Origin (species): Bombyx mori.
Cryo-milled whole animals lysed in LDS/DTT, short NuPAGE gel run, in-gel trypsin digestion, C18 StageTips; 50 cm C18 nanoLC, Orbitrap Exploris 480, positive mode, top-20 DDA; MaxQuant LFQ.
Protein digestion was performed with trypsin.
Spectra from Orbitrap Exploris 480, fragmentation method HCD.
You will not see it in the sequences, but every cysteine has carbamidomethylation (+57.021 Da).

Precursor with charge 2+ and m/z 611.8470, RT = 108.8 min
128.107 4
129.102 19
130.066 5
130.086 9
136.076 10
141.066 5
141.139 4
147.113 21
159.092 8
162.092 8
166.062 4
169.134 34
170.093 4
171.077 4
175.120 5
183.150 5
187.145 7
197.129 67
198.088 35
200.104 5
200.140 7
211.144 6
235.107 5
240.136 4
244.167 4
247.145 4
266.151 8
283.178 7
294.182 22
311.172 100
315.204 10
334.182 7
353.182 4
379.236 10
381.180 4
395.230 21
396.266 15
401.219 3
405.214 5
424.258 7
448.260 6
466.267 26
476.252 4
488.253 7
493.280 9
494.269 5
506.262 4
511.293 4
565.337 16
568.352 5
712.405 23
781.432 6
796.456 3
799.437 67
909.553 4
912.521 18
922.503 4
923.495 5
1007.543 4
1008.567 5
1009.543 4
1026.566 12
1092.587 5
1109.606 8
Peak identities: y1 (147.11), y2 (294.18), y3 (395.23), y4 (466.27), y5 (565.34), y6 (712.41), y7 (799.44), y8 (912.52), y9 (1026.57), b2 (197.13), b3 (311.17), b4 (424.26), b5 (511.29), y1-H2O (129.10), y1-NH3 (130.09), y4-H2O (448.26), y7-H2O (781.43), y9-NH3 (1009.54), b5-H2O (493.28), a2 (169.13), a3 (283.18), internal SF (235.11), internal FV (247.15), internal SFVA (405.21)
Proposed peptide: (+26.02)-LGNISFVATFK (confidence 75%); else something unlisted (confidence 25%)
Precursor neutral mass: 1221.679 Da